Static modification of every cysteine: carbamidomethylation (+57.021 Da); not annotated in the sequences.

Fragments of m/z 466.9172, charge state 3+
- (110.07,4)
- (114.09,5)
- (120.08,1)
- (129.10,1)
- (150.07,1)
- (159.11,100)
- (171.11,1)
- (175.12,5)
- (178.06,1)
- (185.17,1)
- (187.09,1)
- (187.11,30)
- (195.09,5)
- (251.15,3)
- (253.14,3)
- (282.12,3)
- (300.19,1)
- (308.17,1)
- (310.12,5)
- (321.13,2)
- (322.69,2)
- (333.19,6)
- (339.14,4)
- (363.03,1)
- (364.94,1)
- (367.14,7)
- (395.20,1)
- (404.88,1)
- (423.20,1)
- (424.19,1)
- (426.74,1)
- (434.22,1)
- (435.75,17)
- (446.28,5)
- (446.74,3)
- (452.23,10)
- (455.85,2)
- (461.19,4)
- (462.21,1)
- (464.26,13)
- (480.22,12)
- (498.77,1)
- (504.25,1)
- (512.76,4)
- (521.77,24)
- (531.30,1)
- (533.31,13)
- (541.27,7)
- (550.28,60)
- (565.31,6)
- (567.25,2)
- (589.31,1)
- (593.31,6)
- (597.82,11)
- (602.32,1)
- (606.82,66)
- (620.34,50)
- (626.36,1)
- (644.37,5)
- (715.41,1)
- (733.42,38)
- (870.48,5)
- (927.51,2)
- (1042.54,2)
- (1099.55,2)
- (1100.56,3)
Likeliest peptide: SVLGN[Deamidated]GHLSSLGTR
How sure: 99%
Runners-up: none
Elemental formula: C58H99N19O21 | Calculated monoisotopic mass: 1397.7263 Da | Precursor error: +2.5 ppm | Share of listed intensity explained: 85% | Source protein: Small ribosomal subunit protein uS5m (MRPS5, P82675) | Position in protein: 42-55 | Observed mass: 1397.730 Da | Order not fixed by the main ion series: S1-V2, G12-T13
Matched peaks:
| m/z | ion |
|---|---|
| 110.07 | Imm-H |
| 159.11 | a2 |
| 171.11 | int(LG) |
| 175.12 | y1 |
| 187.11 | b2 |
| 195.09 | int(GH) |
| 251.15 | int(HL) |
| 300.19 | b3 |
| 308.17 | int(GHL) |
| 310.12 | int(N[Deamidated]GH) |
| 333.19 | y3 |
| 367.14 | int(GN[Deamidated]GH) |
| 395.20 | int(GHLS) |
| 404.88 | y12^3 |
| 423.20 | int(N[Deamidated]GHL) |
| 426.74 | y8-18^2 |
| 435.75 | y8^2 |
| 446.28 | y4 |
| 464.26 | y9^2 |
| 512.76 | y10-18^2 |
| 521.77 | y10^2 |
| 533.31 | y5 |
| 541.27 | y11-18^2 |
| 550.28 | y11^2 |
| 597.82 | y12-18^2 |
| 602.32 | y6-18 |
| 606.82 | y12^2 |
| 620.34 | y6 |
| 715.41 | y7-18 |
| 733.42 | y7 |
| 870.48 | y8 |
| 927.51 | y9 |
| 1042.54 | y10 |
| 1099.55 | y11 |
| 1100.56 | y11 isotope |

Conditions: Organism of origin: Homo sapiens. For digestion, trypsin was used. The fragments were produced by HCD.